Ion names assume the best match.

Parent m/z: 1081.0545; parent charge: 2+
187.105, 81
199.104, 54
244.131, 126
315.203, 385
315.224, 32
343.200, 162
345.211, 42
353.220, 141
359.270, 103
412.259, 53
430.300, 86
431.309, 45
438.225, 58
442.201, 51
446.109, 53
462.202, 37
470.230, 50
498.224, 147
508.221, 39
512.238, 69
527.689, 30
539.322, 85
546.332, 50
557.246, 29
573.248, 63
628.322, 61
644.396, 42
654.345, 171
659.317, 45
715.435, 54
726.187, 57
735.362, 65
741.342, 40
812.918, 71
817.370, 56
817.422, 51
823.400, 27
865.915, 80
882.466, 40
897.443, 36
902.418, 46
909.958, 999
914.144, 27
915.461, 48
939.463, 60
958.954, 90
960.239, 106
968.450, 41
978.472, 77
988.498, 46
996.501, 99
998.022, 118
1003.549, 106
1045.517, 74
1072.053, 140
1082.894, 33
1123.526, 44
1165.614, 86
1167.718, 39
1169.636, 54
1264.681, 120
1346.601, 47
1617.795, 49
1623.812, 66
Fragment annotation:
* 187.11 = b2
* 244.13 = b3
* 315.20 = a4
* 343.20 = b4
* 353.22 = internal VGVP
* 359.27 = y3
* 430.30 = y4
* 498.22 = internal PVDGE
* 539.32 = b6
* 644.40 = y6
* 654.35 = b7
* 715.44 = y7
* 897.44 = b10
* 909.96 = y18 2+
* 978.47 = b11-H2O
* 996.50 = b11
* 1072.05 = precursor-H2O 2+
* 1165.61 = y11
* 1264.68 = y12
Peptide: SVGVPVDGEGVYGETAVDALVK
P(correct): 0.99
Molecular formula: C95H153N23O34; Error: -0.3 ppm; Matched intensity: 56%; Backbone bonds with an ion: 11 of 21; Species: Chaetomium globosum; Residues whose order the peaks leave open: S1-V2, P5-V6, G8-G10, Y12-T15, V17-D18, L20-K22

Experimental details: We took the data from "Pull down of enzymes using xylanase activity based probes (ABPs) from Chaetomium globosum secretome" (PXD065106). The sample is from Chaetomium globosum. Sample details: material: secretome; medium: Mandels medium with 10 g/L arabinoxylan; extract: streptavidin bead pull-down, tryptic digest. Cleavage enzyme: trypsin. The peptides were measured on timsTOF HT.